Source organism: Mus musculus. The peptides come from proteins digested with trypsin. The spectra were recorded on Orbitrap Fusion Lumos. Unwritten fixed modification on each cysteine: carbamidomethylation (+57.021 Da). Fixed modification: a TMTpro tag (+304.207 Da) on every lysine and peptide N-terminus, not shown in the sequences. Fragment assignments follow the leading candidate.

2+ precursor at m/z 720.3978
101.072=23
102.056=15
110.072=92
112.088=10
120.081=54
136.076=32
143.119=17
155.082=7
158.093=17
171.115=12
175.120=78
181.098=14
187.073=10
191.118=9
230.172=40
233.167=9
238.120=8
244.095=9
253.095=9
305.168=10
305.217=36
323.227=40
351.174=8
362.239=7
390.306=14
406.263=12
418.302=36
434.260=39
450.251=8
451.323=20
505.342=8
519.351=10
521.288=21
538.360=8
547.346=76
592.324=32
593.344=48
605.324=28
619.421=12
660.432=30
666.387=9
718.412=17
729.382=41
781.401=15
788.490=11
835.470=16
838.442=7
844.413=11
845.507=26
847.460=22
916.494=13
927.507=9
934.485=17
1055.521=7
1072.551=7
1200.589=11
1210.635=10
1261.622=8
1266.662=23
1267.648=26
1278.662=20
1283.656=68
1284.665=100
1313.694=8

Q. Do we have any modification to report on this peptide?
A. No modifications to list.

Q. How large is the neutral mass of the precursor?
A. Neutral mass = 2 × (m/z − 1.00728) = 1438.781 Da.

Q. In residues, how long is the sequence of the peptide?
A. Residue count: 10.

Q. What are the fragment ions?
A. {"175.120": "y1 +R", "593.344": "y5", "835.470": "y7 +LE", "362.239": "b1 +G", "605.324": "b3 +NE", "718.412": "b4 +L", "847.460": "b5 +E", "934.485": "b6 +S", "158.093": "y1-NH3", "102.056": "immonium E", "112.088": "immonium R-NH3", "120.081": "immonium F", "305.217": "cleaved tag"}

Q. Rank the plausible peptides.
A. GNELESIAFR, probability 99%

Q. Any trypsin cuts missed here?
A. None were missed.